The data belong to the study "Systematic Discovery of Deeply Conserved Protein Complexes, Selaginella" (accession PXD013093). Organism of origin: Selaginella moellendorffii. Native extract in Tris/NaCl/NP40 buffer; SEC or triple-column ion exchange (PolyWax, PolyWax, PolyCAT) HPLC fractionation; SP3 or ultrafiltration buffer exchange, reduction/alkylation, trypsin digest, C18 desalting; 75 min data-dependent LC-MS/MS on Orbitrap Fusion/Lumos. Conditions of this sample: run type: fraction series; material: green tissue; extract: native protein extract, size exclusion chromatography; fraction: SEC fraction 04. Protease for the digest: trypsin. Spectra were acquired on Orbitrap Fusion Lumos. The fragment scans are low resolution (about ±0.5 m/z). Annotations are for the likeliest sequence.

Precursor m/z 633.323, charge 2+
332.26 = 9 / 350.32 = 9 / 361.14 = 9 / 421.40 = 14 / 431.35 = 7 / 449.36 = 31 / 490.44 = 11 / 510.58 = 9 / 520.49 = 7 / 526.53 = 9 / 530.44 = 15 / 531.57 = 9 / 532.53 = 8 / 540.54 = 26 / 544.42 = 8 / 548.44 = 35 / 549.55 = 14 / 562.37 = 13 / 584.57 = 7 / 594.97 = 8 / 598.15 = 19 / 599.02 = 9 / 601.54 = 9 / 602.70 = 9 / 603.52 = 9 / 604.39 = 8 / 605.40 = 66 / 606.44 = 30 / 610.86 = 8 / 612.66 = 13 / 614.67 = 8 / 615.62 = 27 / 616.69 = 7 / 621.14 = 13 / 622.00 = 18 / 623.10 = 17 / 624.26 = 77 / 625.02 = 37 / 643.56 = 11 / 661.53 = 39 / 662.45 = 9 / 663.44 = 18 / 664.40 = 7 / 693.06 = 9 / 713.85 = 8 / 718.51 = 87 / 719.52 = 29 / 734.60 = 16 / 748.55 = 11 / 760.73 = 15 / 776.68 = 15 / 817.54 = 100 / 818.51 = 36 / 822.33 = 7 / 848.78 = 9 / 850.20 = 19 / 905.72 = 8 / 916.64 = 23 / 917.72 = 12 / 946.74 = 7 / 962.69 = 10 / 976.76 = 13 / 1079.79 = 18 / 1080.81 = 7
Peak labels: y4 (490.44), y5 +D (605.40), y6 +L (718.51), y7 +V (817.54), y8 +V (916.64), y9 +Y (1079.79), y9^2 (540.54), b3 +VSY (350.32), b4 +V (449.36), b5 +V (548.44), b6 +L (661.53), b7 +D (776.68), b8 +E (905.72), b9 +A (976.76), b3-18 (332.26), b4-18 (431.35), b5-18 (530.44), b6-18 (643.56), a4 (421.40), a5 (520.49), prec-18^2 (624.26), b5 M+1 (549.55), y5 M+1 (606.44), b6 M+1 (662.45), y6 M+1 (719.52), y7 M+1 (818.51), y8 M+1 (917.72), y9 M+1 (1080.81)
Peptide call: VSYVVLDEADR (99%)
PTMs: none
Calculated monoisotopic mass: 1264.6299 Da
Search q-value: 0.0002
Source protein: DEAD-box RNA helicase (SELMODRAFT_168957, D8QQR1)
Residues: 278-288
Taxon: Selaginella moellendorffii
Order taken from the database: V1-S2, D10-R11